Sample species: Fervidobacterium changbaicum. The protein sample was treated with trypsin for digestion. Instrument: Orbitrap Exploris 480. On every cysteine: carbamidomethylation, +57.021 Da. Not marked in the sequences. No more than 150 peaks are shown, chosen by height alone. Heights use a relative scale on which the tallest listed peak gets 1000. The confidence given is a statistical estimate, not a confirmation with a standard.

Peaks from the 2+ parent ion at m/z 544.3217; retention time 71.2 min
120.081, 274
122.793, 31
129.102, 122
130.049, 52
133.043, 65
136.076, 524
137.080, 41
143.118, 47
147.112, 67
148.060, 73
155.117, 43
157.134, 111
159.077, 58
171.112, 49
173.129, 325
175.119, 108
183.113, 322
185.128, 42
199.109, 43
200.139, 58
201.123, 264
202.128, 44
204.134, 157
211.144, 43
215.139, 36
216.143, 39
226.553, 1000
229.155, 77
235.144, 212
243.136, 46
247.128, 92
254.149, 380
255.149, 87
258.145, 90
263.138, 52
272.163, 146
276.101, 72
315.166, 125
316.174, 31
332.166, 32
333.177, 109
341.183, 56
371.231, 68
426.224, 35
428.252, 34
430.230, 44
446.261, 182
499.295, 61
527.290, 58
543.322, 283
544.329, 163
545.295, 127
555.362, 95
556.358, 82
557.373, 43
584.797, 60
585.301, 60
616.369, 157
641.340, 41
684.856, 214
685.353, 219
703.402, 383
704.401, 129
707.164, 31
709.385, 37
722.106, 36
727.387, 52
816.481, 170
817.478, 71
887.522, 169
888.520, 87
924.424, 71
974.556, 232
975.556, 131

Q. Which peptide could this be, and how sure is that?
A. LSALSAVLEGK, probability 99%

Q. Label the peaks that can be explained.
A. 703.402 is y7, 254.149 is b3-H2O, 173.129 is a2, 183.113 is b2-H2O, 201.123 is b2, 974.556 is y10, 446.261 is y4, 816.481 is y8, 887.522 is y9, 204.134 is y2, 616.369 is y6, 272.163 is b3, 975.556 is y10 isotope, 704.401 is y7 isotope, 315.166 is y3-H2O, 129.102 is y1-H2O, 333.177 is y3, 258.145 is int. SAV, 888.520 is y9 isotope, 817.478 is y8 isotope, 371.231 is int. LSAV, 147.112 is y1, 202.128 is b2 isotope, 428.252 is y4-H2O

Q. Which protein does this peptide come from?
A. Amidophosphoribosyltransferase (purF, A0ABX5QTJ0), residues 320 to 330.